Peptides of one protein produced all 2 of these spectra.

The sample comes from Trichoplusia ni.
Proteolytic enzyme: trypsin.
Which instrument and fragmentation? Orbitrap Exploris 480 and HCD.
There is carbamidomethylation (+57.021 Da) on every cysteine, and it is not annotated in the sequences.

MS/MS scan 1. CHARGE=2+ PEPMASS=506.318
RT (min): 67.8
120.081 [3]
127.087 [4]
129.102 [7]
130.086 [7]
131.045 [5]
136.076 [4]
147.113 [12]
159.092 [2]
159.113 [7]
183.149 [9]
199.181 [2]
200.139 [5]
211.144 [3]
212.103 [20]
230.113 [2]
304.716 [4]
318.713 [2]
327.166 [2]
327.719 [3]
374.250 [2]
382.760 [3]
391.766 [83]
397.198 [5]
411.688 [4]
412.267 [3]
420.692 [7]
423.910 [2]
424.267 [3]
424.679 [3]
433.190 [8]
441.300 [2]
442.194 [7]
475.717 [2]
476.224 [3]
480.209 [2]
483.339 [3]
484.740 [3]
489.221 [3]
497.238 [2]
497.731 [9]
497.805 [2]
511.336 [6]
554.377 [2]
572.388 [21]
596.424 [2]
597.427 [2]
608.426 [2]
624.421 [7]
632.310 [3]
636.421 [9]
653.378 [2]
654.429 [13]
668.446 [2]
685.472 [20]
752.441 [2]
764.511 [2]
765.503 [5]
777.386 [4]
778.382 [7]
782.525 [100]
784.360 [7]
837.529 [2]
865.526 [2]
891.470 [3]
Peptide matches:
* [+43.0058]-SVPLGRVLK	probable
Annotated peaks: 147.11: y1, 572.39: y5, 685.47: y6, 782.53: y7, 391.77: y7++, 441.30: y8++, 131.05: b1, 230.11: b2, 327.17: b3, 653.38: b6, 752.44: b7, 865.53: b8, 129.10: y1-H2O, 130.09: y1-NH3, 668.45: y6-NH3, 765.50: y7-NH3, 212.10: b2-H2O, 837.53: a8, 497.81: precursor-NH3++, 183.15: int. PL-CO, 211.14: int. PL, 424.27: int. PLGR, 636.42: int. PLGRVL

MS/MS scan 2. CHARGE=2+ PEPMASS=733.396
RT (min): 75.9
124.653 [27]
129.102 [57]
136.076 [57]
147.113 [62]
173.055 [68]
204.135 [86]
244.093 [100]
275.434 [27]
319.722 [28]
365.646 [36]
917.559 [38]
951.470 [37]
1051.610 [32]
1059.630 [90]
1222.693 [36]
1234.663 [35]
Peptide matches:
* DGAYAAVRFPTIGK	confident
Annotated peaks: 147.11: y1, 204.14: y2, 917.56: y8, 1059.63: y10, 1222.69: y11, 173.06: b2, 244.09: b3, 951.47: b9, 129.10: y1-H2O, 136.08: immonium Y

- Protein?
  HECT-type E3 ubiquitin transferase (LOC113492745, A0A7E5VD20).